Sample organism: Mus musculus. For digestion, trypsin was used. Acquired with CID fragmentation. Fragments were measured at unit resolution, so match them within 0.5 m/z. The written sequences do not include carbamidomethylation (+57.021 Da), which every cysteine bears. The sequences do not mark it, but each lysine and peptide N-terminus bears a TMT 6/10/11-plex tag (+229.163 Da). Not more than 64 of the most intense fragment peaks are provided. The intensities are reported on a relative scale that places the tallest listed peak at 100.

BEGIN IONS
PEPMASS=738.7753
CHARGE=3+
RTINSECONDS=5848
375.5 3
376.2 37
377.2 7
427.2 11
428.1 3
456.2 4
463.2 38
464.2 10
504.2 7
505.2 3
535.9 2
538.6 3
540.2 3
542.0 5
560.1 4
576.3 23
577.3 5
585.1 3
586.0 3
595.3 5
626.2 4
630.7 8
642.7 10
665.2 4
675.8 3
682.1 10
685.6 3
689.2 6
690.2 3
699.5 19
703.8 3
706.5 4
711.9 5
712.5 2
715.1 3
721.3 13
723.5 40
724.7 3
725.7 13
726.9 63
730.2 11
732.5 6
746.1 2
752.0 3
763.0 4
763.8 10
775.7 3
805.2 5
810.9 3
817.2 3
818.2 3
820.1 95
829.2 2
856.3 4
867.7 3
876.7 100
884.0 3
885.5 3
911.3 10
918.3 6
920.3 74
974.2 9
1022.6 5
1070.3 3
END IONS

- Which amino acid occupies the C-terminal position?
  Lysine, symbol K.

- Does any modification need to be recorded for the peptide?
  No modification to report.

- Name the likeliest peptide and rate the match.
  ILSVGGGAGEVDLQILSK
Match probability: 0.99

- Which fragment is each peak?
  876.7 b(16)++, 820.1 b(15)++, 920.3 b(17)++, 463.2 y(2), 376.2 y(1), 576.3 y(3), 699.5 b(5) or b(13)++, 721.3 y(12)-H2O++ or y(12)-NH3++, 730.2 y(12)++, 763.8 b(14)++, 642.7 b(12)++, 911.3 b(17)-H2O++, 464.2 y(2) 13C, 377.2 y(1) 13C, 577.3 y(3) 13C, 456.2 b(2)

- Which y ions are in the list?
  y1, y2, y3 and y12.

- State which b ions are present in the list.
  b2, b12, b14, b15, b16 and b17.

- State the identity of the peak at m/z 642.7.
  m/z 642.7 is b(12)++: the first 12 residues (ILSVGGGAGEVD), charge 2+.

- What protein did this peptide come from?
  Histamine N-methyltransferase (Hnmt, Q91VF2), residues 56 to 73.